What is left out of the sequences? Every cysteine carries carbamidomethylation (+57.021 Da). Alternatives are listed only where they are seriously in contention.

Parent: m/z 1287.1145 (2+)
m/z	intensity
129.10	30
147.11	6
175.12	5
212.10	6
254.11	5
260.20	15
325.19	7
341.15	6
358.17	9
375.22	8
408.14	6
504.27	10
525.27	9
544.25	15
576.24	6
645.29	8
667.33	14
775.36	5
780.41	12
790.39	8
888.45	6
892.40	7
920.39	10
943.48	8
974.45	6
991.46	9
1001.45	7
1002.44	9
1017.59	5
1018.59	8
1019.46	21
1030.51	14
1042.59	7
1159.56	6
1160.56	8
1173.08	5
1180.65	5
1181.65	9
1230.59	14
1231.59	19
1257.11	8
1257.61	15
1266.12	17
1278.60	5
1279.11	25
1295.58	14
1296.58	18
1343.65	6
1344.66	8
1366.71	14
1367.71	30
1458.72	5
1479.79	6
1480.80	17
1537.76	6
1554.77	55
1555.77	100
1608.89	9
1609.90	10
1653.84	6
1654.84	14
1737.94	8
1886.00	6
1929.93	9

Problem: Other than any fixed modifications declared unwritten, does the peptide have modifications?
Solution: Yes. To be listed: oxidation on W4 and oxidation on W7.

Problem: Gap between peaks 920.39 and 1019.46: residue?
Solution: Observed difference: 99.07. Matching residue: valine (V). Residue mass: 99.07.

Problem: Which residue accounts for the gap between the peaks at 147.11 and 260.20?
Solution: It works out to 113.09, which fits leucine or isoleucine (L/I) (residue mass 113.08).

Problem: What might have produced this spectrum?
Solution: NDKW(+15.99)TGW(+15.99)VPNIAESYLYEDIK
Confidence: confident

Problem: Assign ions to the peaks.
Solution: 129.10 y1-H2O; 147.11 y1; 260.20 y2; 325.19 PNI internal; 341.15 b3-NH3; 358.17 b3; 375.22 y3; 408.14 YED internal; 504.27 y4; 525.27 PNIAE internal; 667.33 y5; 780.41 y6; 892.40 a7; 920.39 b7; 943.48 y7; 991.46 a8; 1001.45 b8-H2O; 1019.46 b8; 1030.51 y8; 1159.56 y9; 1160.56 y9 iso1; 1278.60 prec-NH3^2; 1537.76 y13-NH3; 1554.77 y13; 1555.77 y13 iso1; 1653.84 y14

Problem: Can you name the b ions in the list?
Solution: b3, b7 and b8.

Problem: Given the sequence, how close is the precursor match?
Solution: Computed m/z 1287.1134, giving +0.9 ppm error.

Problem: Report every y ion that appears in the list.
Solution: y1, y2, y3, y4, y5, y6, y7, y8, y9, y13 and y14.